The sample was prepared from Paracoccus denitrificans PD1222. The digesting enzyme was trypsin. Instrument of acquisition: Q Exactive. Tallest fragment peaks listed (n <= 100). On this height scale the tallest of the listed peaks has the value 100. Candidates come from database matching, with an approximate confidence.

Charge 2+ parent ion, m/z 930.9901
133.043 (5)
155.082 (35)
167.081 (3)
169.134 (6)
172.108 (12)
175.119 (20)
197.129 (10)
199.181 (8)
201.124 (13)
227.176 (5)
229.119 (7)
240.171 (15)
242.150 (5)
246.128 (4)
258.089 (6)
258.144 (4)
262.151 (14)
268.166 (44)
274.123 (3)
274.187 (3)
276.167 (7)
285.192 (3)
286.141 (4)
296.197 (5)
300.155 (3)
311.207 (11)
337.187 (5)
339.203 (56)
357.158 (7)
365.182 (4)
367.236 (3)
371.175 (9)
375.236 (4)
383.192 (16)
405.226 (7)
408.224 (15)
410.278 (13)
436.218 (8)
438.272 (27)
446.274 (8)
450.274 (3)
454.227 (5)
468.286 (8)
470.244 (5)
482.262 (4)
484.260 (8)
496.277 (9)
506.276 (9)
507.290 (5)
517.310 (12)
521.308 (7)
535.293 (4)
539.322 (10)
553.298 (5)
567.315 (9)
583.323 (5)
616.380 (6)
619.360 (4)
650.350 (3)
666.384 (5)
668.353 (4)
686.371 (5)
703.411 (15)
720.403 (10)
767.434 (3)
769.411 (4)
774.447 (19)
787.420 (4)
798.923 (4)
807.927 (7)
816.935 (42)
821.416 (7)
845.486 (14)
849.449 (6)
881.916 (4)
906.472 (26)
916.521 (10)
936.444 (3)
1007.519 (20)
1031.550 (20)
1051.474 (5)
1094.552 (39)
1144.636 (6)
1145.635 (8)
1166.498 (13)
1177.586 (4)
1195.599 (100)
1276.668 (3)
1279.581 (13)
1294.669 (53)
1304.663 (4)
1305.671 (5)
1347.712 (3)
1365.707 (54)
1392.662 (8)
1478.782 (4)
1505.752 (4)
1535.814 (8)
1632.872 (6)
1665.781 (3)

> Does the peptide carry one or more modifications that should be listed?
No, none.

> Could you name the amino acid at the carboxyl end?
Arginine (R)

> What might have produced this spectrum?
{"DLPGLAVTSTGETLTMVR": "99%"}

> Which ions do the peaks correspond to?
155.08: PG internal; 175.12: y_1; 201.12: a_2; 229.12: b_2; 242.15: GLA internal; 268.17: LPG internal; 274.19: y_2; 339.20: PGLA internal; 365.18: b_4-H2O; 383.19: b_4; 405.23: y_3; 438.27: PGLAV internal; 468.29: a_5; 496.28: b_5; 506.28: y_4; 539.32: a_6; 567.32: b_6; 619.36: y_5; 666.38: b_7; 720.40: y_6; 767.43: b_8; 807.93: y_16-H2O²⁺; 816.94: y_16²⁺; 849.45: y_7; 906.47: y_8; 1007.52: y_9; 1094.55: y_10; 1177.59: y_11-H2O; 1195.60: y_11; 1276.67: y_12-H2O; 1294.67: y_12; 1365.71: y_13; 1478.78: y_14; 1535.81: y_15; 1632.87: y_16
Further peaks fit a co-eluting peptide: LLDGSTVTPVVADNTC(cam)IDAAASVAAVTR, charge 3, m/z 929.81; its peaks: 227.18: b_2; 276.17: y_2; 375.24: y_3; 446.27: y_4; 517.31: y_5; 616.38: y_6; 686.37: b_7; 703.41: y_7; 774.45: y_8; 787.42: b_8; 845.49: y_9; 916.52: y_10; 1031.55: y_11; 1144.64: y_12; 1304.66: y_13